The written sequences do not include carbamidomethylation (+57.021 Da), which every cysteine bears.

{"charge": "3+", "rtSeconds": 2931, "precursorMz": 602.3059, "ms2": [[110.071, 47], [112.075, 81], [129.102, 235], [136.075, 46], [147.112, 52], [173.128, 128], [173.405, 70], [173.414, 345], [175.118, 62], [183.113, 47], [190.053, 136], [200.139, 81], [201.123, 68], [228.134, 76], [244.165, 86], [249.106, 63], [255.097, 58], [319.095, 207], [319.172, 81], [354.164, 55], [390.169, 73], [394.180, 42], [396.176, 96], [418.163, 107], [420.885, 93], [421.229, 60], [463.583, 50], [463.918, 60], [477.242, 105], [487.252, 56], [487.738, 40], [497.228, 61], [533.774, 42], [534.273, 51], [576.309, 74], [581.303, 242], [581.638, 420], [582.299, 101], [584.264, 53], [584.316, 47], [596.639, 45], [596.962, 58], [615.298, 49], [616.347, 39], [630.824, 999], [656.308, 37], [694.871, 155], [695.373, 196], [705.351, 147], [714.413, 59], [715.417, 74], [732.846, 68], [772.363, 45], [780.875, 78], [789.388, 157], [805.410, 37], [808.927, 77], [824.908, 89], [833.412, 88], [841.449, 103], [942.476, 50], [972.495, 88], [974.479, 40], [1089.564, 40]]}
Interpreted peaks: 175.12: y1 +R, 477.24: y4 +QSS, 576.31: y5 +V, 705.35: y6 +E, 833.41: y7 +Q, 732.85: y12++, 789.39: y13++ +L, 824.91: y14++ +A, 228.13: b2 +K(+27.99)A, 841.45: b7, 421.23: b7++, 972.50: b8 +M, 615.30: b10++ +QE, 780.88: y13-NH3++, 695.37: b6-NH3, 129.10: a1, 200.14: a2
Suggested sequence: K(+27.99)ALSRQEMQEVQSSR [more likely than not]; or (+27.99)-KALSRQEMQEVQSSR [less likely]
Taxon: Homo sapiens
Measured neutral mass: 1803.896 Da

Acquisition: The sample comes from Homo sapiens. Digest: trypsin. Acquired on Orbitrap Fusion with HCD.